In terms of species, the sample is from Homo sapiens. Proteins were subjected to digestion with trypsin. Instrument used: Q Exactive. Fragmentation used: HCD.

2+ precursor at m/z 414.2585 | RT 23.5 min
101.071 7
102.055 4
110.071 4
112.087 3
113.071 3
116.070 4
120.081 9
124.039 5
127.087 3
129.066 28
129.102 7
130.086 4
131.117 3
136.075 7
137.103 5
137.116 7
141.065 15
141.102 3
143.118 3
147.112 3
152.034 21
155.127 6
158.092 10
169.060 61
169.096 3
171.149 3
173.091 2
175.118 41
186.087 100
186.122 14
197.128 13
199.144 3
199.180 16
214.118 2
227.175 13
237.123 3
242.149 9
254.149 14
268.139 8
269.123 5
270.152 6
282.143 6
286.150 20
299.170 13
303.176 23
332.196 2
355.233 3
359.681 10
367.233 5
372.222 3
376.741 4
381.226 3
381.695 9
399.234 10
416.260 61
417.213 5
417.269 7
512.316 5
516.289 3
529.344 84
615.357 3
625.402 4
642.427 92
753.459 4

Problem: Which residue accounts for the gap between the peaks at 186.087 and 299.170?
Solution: The step is 113.083; leucine or isoleucine (L/I) has residue mass 113.084 and matches it.

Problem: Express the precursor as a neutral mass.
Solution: The m/z less the proton mass (1.00728), all multiplied by 2, is 826.502 Da.

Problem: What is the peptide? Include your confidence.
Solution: GQLLLQR 0.99

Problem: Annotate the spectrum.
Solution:
b2	186.087
y5	642.427
y4	529.344
b2-17	169.060
y3	416.260
y1	175.118
y2	303.176
y2-17	286.150
LL-28 internal	199.180
LL internal	227.175
b3	299.170
a2	158.092
y3-17	399.234
QL internal	242.149
Q immonium	101.071
b3-17	282.143
y4-17	512.316
y6-17	753.459
y5-17	625.402
R-17 immonium	112.087
QLL internal	355.233

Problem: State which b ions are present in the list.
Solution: b2 and b3.